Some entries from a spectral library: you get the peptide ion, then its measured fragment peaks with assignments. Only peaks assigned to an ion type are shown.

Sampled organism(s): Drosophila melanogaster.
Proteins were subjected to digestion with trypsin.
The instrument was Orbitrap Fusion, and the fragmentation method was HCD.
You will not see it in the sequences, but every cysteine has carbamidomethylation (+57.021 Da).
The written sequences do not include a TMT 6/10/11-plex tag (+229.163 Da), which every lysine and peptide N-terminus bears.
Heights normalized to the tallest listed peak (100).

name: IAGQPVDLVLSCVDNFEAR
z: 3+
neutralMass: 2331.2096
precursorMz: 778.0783
productMz: [120.08,175.12,230.17,246.16,312.15,343.25,471.31,571.38,599.37,636.31,751.34,850.40,910.52,1010.44,1097.47,1098.47]
h: [16.6,33.6,19.3,12.3,39.0,8.6,12.8,15.9,100.0,15.4,11.4,11.3,47.9,13.9,23.3,23.8]
label: ["Imm-F","y1+","intact tag","y2+","int. PVD","b1+","b3+","a4+","b4+","y5+","y6+","y7+","b7+","y8+","y9+","y9+ M+1"]
Confidence in the match: confident

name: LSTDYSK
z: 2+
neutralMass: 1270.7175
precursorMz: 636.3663
productMz: [136.08,230.17,286.10,304.11,315.26,343.25,376.28,402.29,430.29,463.31,503.34,513.32,531.33,626.37,627.36,628.35,646.36,741.40,781.43,809.42,842.45,868.46,896.46,911.47,929.48]
h: [2.5,100.0,1.7,2.3,21.9,22.2,15.5,3.6,13.0,16.8,3.5,1.2,4.8,37.5,4.8,2.4,54.4,8.6,5.6,11.1,9.3,2.7,9.0,2.5,29.6]
label: ["Imm-Y","intact tag","int. STD-H2O","int. STD","a1+","b1+","y1+","a2+","b2+","y2+","a3+","b3-H2O+","b3+","y3+","parent-H2O++","b4-H2O+","b4+","y4+","a5+","b5+","y5+","a6+","b6+","y6-H2O+","y6+"]
Confidence in the match: confident